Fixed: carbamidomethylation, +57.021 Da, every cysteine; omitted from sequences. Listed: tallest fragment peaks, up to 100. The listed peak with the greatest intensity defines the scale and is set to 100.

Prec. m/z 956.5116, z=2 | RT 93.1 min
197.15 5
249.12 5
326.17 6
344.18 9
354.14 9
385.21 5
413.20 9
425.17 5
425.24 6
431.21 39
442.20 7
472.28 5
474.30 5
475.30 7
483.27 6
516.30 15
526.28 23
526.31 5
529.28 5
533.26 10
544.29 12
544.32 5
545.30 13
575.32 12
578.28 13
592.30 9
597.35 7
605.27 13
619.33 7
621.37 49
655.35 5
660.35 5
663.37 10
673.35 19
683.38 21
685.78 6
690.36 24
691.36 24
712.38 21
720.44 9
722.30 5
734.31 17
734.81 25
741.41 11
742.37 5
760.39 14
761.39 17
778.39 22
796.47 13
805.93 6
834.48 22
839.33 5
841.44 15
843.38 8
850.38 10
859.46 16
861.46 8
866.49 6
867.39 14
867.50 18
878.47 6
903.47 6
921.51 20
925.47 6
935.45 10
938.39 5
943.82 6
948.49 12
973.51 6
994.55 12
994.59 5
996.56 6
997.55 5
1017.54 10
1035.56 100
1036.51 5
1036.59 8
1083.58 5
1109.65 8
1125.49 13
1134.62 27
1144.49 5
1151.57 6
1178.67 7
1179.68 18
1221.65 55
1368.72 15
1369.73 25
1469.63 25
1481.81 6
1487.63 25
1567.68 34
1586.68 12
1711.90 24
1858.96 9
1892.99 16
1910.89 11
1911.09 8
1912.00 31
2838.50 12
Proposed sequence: TVTELFSVNSNVFSVLR
Confidence: confident, 99%
Modifications: none
Formula: C86H138N22O27
Calculated monoisotopic mass: 1911.0102 Da
Precursor error: -0.8 ppm
Share of listed intensity explained: 43%
Residues whose order the peaks leave open: T1-V2, S14-R17
Matched peaks: 413.20 b4-18, 431.21 b4, 474.30 y4, 516.30 a5, 526.28 b5-18, 544.29 b5, 621.37 y5, 663.37 a6, 673.35 b6-18, 691.36 b6, 720.44 y6, 741.41 y13(2+), 760.39 b7-18, 778.39 b7, 805.93 y14(2+), 834.48 y7, 859.46 b8-18, 921.51 y8, 1035.56 y9, 1134.62 y10, 1221.65 y11, 1368.72 y12, 1481.81 y13, 1711.90 y15, 1912.00 p

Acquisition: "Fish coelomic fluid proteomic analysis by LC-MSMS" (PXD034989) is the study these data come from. The protein sample was treated with trypsin for digestion. The instrument was timsTOF Pro.